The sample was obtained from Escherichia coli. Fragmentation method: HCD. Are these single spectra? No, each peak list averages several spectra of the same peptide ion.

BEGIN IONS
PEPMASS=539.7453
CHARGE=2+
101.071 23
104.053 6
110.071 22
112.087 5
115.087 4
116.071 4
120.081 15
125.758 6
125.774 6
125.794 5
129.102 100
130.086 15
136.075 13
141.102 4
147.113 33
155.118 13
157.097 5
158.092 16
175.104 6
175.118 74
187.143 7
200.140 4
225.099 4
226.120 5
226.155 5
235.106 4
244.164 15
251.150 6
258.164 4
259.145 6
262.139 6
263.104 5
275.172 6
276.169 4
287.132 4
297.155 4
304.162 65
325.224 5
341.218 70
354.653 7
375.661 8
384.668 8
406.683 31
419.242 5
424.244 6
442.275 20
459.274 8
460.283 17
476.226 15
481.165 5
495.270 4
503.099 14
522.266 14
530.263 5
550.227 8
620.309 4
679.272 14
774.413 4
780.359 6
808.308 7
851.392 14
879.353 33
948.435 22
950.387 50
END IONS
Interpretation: KAAEEMDER (prob. 99%)
Modified residues: none
Molecular formula: C42H71N13O18S
Theoretical neutral mass: 1077.4761 Da
Backbone bonds with an ion: 7 of 8
Assignments:
mz,ion
104.053,immonium M
112.087,immonium R-NH3
158.092,y1-NH3
175.118,y1
200.140,b2
287.132,y2-NH3
304.162,y2
550.227,y4
679.272,y5
808.308,y6
879.353,y7
950.387,y8